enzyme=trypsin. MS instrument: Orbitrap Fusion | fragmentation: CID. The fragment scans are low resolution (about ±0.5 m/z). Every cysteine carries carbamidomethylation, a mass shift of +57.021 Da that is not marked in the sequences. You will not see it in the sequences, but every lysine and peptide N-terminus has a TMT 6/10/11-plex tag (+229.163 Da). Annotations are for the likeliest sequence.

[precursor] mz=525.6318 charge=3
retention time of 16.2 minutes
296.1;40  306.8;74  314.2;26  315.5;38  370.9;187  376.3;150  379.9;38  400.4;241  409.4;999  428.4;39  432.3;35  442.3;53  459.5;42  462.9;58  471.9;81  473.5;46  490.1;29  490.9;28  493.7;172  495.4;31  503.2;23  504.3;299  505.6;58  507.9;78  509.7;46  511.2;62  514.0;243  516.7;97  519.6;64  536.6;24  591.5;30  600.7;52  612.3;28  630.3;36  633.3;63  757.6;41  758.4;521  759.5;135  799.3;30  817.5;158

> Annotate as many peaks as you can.
376.3 -> y1 +K, 504.3 -> y2 +Q, 633.3 -> y3 +E, 817.5 -> y5 +PS, 409.4 -> y5++, 432.3 -> b2 +TT, 630.3 -> b4 +PT, 758.4 -> b5 +Q, 379.9 -> b5++, 428.4 -> b6++ +P, 471.9 -> b7++ +S, 400.4 -> y5-H2O++, 370.9 -> b5-H2O++, 759.5 -> b5 isotope

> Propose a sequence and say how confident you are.
TTPTQPSEQK 99%